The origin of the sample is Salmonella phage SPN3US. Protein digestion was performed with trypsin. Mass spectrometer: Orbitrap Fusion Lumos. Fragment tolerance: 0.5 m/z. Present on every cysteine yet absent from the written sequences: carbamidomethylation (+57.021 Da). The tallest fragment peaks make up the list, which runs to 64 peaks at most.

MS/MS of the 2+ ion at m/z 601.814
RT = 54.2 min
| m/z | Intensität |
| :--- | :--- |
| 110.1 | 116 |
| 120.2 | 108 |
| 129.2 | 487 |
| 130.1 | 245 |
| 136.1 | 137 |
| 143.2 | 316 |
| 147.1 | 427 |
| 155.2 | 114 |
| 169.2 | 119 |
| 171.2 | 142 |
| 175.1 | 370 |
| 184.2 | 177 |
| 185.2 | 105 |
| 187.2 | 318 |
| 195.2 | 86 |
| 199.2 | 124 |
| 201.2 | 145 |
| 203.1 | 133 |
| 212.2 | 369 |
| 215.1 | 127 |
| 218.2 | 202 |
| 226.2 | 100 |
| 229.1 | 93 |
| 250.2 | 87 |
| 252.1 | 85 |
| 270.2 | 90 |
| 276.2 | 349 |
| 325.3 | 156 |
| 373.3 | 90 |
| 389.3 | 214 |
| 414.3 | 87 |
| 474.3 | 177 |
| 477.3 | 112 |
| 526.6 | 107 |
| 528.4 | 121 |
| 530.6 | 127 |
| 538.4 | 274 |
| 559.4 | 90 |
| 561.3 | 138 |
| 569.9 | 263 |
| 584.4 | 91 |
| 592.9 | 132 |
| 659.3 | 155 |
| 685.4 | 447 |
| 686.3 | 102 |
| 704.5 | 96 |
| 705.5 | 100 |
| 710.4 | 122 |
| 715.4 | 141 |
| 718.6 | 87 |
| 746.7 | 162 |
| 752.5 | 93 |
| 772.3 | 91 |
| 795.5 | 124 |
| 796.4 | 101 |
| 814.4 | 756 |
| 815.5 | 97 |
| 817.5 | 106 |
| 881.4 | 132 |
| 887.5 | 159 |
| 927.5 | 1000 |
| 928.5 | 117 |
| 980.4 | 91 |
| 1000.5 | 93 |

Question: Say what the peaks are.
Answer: y1 (175.1); y4 (538.4); y5 (685.4); y6 (814.4); y7 (927.5); y8++ (528.4); b2 (276.2); b3 (389.3); b6 (752.5); prec-H2O++ (592.9); Y immonium (136.1); y5 M+1 (686.3); y6 M+1 (815.5); y7 M+1 (928.5)

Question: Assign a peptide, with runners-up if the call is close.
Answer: M(ox)KLEFSIYR [confident, 99%]

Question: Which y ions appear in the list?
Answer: y1, y4, y5, y6, y7 and y8.

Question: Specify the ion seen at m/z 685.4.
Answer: Peak at m/z 685.4, assigned y5: the last 5 residues (FSIYR), charge 1+.

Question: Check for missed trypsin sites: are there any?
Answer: 1 skipped, after K2.

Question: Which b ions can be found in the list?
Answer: b2, b3 and b6.